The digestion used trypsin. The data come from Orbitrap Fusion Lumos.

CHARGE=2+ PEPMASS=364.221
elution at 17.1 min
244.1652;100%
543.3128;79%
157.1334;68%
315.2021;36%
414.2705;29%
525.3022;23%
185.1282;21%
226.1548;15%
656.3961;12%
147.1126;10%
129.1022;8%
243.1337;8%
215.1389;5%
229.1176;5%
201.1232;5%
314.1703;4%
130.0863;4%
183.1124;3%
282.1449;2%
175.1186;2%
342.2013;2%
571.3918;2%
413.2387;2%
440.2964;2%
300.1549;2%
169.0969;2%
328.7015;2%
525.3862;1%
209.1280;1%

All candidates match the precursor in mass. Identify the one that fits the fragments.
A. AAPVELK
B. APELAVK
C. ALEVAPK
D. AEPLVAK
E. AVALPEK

C

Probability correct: 0.99
Annotation:
129.1022 → y1-18
130.0863 → y1-17
147.1126 → y1
157.1334 → a2
169.0969 → internal AP
185.1282 → b2
201.1232 → internal EV-28
215.1389 → internal LE-28
226.1548 → y2-18
229.1176 → internal EV
243.1337 → internal LE
244.1652 → y2
282.1449 → internal EVA-18
300.1549 → internal EVA
314.1703 → b3
315.2021 → y3
328.7015 → y6^2+
342.2013 → internal LEV
413.2387 → b4
414.2705 → y4
525.3022 → y5-18
543.3128 → y5
656.3961 → y6